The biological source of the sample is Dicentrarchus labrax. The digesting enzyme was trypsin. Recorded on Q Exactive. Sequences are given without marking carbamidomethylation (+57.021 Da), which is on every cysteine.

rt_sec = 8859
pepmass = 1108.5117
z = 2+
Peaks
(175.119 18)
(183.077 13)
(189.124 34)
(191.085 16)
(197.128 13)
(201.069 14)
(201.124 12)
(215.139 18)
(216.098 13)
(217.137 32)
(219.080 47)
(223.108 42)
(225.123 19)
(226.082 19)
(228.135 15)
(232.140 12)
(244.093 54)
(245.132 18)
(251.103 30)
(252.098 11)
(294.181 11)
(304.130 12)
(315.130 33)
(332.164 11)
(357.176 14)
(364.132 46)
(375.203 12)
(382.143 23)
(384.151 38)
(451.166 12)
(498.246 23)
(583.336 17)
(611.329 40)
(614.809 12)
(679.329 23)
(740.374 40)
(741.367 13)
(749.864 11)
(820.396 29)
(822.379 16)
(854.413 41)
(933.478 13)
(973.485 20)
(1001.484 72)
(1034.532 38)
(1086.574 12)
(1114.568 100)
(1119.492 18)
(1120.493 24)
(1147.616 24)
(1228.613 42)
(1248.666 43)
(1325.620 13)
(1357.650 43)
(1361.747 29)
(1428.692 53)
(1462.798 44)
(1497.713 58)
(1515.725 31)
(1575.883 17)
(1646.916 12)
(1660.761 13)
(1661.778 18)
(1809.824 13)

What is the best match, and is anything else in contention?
{"GVFHGIENFINEASYMSMLG": "confident"}

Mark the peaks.
189.124 -> y2; 498.246 -> b5; 611.329 -> b6; 740.374 -> b7; 854.413 -> b8; 1001.484 -> b9; 1114.568 -> b10; 1228.613 -> b11; 614.809 -> b11^2+; 1357.650 -> b12; 679.329 -> b12^2+; 1428.692 -> b13; 1515.725 -> b14; 1809.824 -> b16; 1497.713 -> b14-H2O; 1660.761 -> b15-H2O; 583.336 -> a6; 973.485 -> a9; 1086.574 -> a10; 315.130 -> internal-NEA; 332.164 -> internal-SML; 357.176 -> internal-IEN; 364.132 -> internal-SYM-H2O; 375.203 -> internal-NFI; 382.143 -> internal-SYM; 1661.778 -> b15-H2O M+1

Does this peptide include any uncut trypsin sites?
The peptide contains none.

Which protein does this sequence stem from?
glutamate dehydrogenase [NAD(P)(+)] (glud1b, A0A8C4IDJ8), residues 259 to 278 (shared; other genes: 1).

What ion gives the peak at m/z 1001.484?
It is b9 at m/z 1001.484: the first 9 residues (GVFHGIENF), charge 1+.

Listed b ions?
b5, b6, b7, b8, b9, b10, b11, b12, b13, b14 and b16.